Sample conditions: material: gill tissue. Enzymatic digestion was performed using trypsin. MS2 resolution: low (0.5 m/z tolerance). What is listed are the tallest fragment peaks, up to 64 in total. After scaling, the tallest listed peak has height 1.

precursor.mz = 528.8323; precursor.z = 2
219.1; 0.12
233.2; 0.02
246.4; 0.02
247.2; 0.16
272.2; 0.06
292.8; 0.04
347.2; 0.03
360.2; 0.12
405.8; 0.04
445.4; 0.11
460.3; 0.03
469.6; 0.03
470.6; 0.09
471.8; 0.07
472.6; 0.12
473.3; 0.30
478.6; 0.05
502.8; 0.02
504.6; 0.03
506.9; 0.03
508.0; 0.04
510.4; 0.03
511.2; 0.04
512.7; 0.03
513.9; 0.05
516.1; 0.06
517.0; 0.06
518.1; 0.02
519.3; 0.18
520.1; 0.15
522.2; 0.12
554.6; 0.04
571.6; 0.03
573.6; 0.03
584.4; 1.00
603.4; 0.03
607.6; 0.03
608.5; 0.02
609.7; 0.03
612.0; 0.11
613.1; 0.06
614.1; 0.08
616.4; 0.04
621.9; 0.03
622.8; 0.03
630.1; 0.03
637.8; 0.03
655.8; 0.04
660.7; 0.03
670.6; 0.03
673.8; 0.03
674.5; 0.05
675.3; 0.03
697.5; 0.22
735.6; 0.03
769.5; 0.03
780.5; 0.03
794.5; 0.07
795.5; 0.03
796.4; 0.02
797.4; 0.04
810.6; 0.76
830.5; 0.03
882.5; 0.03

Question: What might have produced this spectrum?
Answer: FVLLPQALR
Confidence in the match: 98%

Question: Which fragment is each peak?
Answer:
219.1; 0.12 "a2"
233.2; 0.02 "none"
246.4; 0.02 "none"
247.2; 0.16 "b2"
272.2; 0.06 "none"
292.8; 0.04 "none"
347.2; 0.03 "none"
360.2; 0.12 "b3"
405.8; 0.04 "none"
445.4; 0.11 "a4"
460.3; 0.03 "none"
469.6; 0.03 "none"
470.6; 0.09 "none"
471.8; 0.07 "none"
472.6; 0.12 "none"
473.3; 0.30 "b4"
478.6; 0.05 "none"
502.8; 0.02 "none"
504.6; 0.03 "none"
506.9; 0.03 "none"
508.0; 0.04 "none"
510.4; 0.03 "none"
511.2; 0.04 "none"
512.7; 0.03 "none"
513.9; 0.05 "none"
516.1; 0.06 "none"
517.0; 0.06 "none"
518.1; 0.02 "none"
519.3; 0.18 "none"
520.1; 0.15 "none"
522.2; 0.12 "none"
554.6; 0.04 "none"
571.6; 0.03 "none"
573.6; 0.03 "none"
584.4; 1.00 "y5"
603.4; 0.03 "none"
607.6; 0.03 "none"
608.5; 0.02 "none"
609.7; 0.03 "none"
612.0; 0.11 "none"
613.1; 0.06 "none"
614.1; 0.08 "none"
616.4; 0.04 "none"
621.9; 0.03 "none"
622.8; 0.03 "none"
630.1; 0.03 "none"
637.8; 0.03 "none"
655.8; 0.04 "none"
660.7; 0.03 "none"
670.6; 0.03 "none"
673.8; 0.03 "none"
674.5; 0.05 "none"
675.3; 0.03 "none"
697.5; 0.22 "y6"
735.6; 0.03 "none"
769.5; 0.03 "b7"
780.5; 0.03 "none"
794.5; 0.07 "none"
795.5; 0.03 "none"
796.4; 0.02 "none"
797.4; 0.04 "none"
810.6; 0.76 "y7"
830.5; 0.03 "none"
882.5; 0.03 "none"

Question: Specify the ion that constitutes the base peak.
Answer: Peak m/z 584.4 -> y5: the last 5 residues (PQALR), charge 1+.